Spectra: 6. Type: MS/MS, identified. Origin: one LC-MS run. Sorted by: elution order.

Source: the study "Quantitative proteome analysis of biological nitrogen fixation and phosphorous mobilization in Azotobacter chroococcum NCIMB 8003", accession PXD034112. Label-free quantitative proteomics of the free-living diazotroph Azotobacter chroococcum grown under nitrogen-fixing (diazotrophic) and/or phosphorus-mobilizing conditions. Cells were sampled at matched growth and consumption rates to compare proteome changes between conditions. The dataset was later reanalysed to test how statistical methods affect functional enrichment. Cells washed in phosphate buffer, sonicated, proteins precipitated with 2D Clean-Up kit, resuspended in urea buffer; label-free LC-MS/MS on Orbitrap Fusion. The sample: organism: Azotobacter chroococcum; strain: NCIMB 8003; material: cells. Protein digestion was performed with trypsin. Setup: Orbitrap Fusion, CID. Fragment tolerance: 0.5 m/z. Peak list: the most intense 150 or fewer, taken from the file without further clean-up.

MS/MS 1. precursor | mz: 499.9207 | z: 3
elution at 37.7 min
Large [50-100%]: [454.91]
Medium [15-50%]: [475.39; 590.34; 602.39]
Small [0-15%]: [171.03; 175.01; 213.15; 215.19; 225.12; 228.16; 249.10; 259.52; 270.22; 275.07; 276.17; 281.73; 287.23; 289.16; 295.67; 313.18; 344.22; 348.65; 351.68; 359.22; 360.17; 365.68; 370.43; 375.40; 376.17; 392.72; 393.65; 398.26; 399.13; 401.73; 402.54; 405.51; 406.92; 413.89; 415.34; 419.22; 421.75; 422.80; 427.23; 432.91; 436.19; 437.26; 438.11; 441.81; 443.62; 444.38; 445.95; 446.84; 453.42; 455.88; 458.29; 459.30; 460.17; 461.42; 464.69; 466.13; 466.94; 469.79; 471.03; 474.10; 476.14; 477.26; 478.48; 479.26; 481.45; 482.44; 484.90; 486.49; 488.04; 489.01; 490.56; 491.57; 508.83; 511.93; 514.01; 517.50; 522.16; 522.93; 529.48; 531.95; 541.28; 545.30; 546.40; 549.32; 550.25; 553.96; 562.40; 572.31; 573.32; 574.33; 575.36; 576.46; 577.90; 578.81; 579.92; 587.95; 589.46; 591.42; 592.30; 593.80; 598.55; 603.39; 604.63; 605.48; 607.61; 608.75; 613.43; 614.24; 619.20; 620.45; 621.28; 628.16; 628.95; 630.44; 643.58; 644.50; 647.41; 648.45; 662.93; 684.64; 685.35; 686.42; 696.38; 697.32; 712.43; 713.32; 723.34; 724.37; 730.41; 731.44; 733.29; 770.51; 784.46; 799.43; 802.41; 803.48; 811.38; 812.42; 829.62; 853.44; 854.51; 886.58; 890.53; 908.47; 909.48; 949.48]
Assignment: THHTLPDFIM[Oxidation]NR
Chance of being right: 0.99
Order taken from the database: T1-T4, M10-R12
Peak labels:
  454.91 y(7)²⁺
  590.34 b(5)
  475.39 b(8)²⁺
  572.31 b(5)-H2O
  436.19 y(3)
  466.13 b(8)-H2O²⁺ or y(11)³⁺
  591.42 b(5) 13C
  549.32 y(4)
  696.38 y(5)
  477.26 b(4)
  908.47 y(7)
  437.26 y(3) 13C
  811.38 y(6)
  802.41 b(7)
  909.48 y(7) 13C
  550.25 y(4) 13C
  697.32 y(5) 13C
  812.42 y(6) 13C
  803.48 b(7) 13C

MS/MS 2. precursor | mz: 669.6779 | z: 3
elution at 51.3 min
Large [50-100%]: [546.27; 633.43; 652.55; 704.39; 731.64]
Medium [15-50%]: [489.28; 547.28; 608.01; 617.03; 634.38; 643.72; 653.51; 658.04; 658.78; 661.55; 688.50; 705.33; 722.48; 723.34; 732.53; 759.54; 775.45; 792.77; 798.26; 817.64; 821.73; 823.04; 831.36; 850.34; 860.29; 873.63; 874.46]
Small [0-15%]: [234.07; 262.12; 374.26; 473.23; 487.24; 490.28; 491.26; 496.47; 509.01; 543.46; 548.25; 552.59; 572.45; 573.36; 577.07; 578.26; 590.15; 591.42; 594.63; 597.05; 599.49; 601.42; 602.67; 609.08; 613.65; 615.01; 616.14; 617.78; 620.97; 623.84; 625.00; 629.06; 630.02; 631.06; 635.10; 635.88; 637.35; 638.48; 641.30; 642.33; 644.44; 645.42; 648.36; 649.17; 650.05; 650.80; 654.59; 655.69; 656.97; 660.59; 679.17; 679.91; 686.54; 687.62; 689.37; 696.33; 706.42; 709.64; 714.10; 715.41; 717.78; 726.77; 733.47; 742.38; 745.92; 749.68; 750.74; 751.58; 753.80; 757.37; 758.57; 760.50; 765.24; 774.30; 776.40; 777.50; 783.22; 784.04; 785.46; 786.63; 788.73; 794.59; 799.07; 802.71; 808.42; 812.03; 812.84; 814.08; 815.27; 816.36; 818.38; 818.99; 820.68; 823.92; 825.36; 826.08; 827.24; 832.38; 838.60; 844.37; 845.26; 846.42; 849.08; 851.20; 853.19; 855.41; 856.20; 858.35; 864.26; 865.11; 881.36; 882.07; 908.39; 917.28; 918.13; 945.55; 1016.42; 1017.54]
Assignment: NFTGAVNKLASEAASGDQAR
Chance of being right: 0.99
Order taken from the database: N1-F2, G4-V6, N7-L9, A10-E12, Q18-A19
Peak labels:
  633.43 y(6)
  546.27 y(5)
  652.55 y(13)²⁺ or b(13)²⁺
  731.64 b(15)²⁺
  704.39 y(7) or b(7)
  547.28 y(5) 13C
  873.63 y(18)²⁺
  722.48 b(15)-H2O²⁺
  634.38 y(6) 13C
  617.03 b(12)²⁺
  823.04 y(17)²⁺
  775.45 y(8)
  608.01 b(12)-H2O²⁺
  817.64 b(17)²⁺
  489.28 y(4)
  776.40 y(8) 13C
  709.64 y(14)²⁺
  917.28 b(19)²⁺
  262.12 b(2)
  374.26 y(3)
  945.55 b(9)

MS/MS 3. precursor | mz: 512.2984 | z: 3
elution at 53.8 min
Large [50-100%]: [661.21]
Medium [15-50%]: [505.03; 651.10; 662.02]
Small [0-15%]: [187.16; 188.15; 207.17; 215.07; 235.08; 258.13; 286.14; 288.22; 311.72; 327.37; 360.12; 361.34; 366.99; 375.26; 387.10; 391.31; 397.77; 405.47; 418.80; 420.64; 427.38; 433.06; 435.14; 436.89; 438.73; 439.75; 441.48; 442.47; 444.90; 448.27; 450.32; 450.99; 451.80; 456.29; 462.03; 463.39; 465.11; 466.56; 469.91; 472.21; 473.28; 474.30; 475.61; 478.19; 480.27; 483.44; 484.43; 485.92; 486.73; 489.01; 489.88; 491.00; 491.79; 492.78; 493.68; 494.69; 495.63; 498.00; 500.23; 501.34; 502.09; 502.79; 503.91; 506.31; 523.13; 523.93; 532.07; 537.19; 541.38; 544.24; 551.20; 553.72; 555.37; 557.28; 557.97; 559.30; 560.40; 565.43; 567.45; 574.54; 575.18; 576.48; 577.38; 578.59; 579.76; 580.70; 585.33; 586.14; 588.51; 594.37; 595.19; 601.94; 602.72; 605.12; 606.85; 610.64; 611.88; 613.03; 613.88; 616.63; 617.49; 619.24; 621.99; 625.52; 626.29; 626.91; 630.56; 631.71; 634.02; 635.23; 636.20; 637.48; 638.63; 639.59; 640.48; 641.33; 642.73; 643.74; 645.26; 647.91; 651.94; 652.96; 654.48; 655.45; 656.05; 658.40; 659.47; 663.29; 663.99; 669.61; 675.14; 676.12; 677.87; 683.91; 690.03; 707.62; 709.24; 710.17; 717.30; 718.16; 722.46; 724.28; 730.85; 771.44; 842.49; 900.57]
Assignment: TITNEVKLYLQGR
Chance of being right: 0.99
Order taken from the database: T1-I2, T3-E5, V6-L8, Q11-R13
Peak labels:
  661.21 y(11)²⁺
  187.16 a(2)
  473.28 y(4)
  215.07 b(2) or y(2)-NH3
  489.01 y(8)²⁺
  360.12 y(3)
  636.20 y(5)
  450.32 b(8)²⁺

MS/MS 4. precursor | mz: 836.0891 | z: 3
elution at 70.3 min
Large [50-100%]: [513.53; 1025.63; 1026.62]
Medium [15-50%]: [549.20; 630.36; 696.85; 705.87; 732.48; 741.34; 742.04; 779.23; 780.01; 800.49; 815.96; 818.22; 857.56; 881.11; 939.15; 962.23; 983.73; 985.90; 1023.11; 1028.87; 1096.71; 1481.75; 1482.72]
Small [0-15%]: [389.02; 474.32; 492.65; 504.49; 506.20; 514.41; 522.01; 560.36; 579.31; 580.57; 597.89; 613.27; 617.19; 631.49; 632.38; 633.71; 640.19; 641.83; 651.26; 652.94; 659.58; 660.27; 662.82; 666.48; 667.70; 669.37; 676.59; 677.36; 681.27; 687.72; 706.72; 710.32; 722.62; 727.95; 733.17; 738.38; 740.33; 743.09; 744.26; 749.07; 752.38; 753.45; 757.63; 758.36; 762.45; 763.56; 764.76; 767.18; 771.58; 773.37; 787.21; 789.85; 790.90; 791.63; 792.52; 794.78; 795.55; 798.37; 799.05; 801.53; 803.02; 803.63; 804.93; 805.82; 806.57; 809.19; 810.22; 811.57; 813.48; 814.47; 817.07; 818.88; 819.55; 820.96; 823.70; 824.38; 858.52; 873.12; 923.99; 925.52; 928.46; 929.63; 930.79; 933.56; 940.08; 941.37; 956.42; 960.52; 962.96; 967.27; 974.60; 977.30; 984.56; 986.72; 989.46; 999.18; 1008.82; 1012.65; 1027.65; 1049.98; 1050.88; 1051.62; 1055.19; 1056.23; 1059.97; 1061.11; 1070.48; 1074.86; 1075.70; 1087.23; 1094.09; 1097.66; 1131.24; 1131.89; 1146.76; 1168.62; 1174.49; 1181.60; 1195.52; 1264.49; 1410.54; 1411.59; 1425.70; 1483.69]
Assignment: ASYSMEFSKYSEAPANIAEAIVK
Chance of being right: 0.99
Order taken from the database: A1-E6, F7-K9, Y10-E12, P14-A15, N16-I17, A18-I21, V22-K23
Peak labels:
  1025.63 y(10)
  1026.62 y(10) 13C
  513.53 y(10)²⁺
  741.34 b(13)²⁺
  630.36 y(6)
  1481.75 b(13)
  939.15 b(17)²⁺
  705.87 b(12)²⁺
  549.20 y(11)²⁺
  1482.72 b(13) 13C
  732.48 b(13)-H2O²⁺
  857.56 y(8)
  1096.71 y(11)
  696.85 b(12)-H2O²⁺
  631.49 y(6) 13C
  1131.24 b(21)²⁺
  798.37 b(7)-H2O
  669.37 b(6)
  1097.66 y(11) 13C
  1411.59 b(12) 13C
  1410.54 b(12)
  651.26 b(6)-H2O
  738.38 y(14)²⁺

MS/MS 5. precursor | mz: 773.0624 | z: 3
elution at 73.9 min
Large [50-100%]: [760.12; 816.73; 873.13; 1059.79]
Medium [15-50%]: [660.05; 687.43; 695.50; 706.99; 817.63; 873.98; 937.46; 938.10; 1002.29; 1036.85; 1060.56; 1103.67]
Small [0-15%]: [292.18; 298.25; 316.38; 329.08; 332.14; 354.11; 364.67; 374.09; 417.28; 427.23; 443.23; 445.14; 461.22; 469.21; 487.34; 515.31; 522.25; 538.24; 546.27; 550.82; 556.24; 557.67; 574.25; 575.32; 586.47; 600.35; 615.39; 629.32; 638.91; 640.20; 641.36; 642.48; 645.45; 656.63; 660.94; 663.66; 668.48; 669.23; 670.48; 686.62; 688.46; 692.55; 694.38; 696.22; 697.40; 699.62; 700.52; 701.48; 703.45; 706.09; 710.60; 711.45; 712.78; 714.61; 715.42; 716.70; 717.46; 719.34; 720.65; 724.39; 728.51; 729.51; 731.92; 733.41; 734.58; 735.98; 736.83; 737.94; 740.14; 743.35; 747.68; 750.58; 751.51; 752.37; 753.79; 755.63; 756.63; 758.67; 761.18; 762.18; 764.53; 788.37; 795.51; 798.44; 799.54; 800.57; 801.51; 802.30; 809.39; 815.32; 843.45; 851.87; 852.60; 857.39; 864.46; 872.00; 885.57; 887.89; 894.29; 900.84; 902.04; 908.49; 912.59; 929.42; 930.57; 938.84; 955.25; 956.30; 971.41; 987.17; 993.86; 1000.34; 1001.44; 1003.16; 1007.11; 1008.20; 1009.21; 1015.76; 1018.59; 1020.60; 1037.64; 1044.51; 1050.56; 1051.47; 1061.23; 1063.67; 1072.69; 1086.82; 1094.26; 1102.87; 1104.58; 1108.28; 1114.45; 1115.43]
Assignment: LAQDANDDEAAYQLAIQQLAR
Chance of being right: 0.90
Order taken from the database: A2-A11, Y12-Q13, Q18-L19, A20-R21
Peak labels:
  760.12 b(14)²⁺
  1036.85 b(19)²⁺
  799.54 y(7)
  1102.87 y(20)²⁺
  703.45 b(13)²⁺
  487.34 y(4)
  728.51 y(6)
  795.51 y(14)²⁺ or b(15)²⁺
  615.39 y(5)
  912.59 y(8)
  1114.45 b(11)
  729.51 y(6) 13C

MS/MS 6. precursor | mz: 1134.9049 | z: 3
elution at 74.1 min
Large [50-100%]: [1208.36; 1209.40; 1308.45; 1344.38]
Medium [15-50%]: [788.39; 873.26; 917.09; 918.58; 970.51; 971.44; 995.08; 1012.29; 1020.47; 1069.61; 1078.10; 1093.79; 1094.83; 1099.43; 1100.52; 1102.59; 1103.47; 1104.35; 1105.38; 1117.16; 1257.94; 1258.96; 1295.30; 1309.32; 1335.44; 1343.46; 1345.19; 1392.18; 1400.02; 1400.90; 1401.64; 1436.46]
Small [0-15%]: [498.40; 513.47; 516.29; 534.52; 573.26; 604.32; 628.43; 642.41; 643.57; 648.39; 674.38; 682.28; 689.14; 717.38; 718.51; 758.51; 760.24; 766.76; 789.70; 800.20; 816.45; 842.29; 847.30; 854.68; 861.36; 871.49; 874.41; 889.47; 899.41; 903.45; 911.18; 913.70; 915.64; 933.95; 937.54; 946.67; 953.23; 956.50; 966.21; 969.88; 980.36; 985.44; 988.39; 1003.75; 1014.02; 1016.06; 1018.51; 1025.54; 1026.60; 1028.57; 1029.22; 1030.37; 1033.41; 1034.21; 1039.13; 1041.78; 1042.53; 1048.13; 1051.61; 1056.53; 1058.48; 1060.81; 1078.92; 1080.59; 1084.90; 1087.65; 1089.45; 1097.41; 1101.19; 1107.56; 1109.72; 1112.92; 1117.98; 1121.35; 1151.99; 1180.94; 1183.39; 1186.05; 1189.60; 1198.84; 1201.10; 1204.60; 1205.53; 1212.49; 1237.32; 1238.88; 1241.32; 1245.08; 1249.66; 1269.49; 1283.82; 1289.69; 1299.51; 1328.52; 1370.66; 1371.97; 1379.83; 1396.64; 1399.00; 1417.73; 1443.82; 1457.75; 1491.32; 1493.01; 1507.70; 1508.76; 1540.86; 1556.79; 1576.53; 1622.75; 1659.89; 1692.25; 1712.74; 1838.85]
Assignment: C[Carbamidomethyl]MQLALATVDTPIDYLNTHGTSTPVGDLAEAK
Chance of being right: 0.90
Order taken from the database: C1-A5, D10-T11, Y15-L16, N17-T21, S22-T23, P24-K32
Peak labels:
  1308.45 y(25)²⁺
  1208.36 y(23)²⁺
  1257.94 y(24)²⁺
  970.51 b(9)-H2O
  788.39 b(7)
  995.08 y(19)²⁺
  971.44 b(9)-H2O 13C
  1396.64 b(13)-H2O
  937.54 y(18)²⁺
  1051.61 y(20)²⁺
  717.38 b(6)
  899.41 y(9)
  604.32 b(5)
  988.39 b(9)
  1204.60 b(11)
  1087.65 y(11)
  871.49 b(8)-H2O
  889.47 b(8)
  1205.53 b(11) 13C
  516.29 b(4)-NH3
  903.45 b(16)²⁺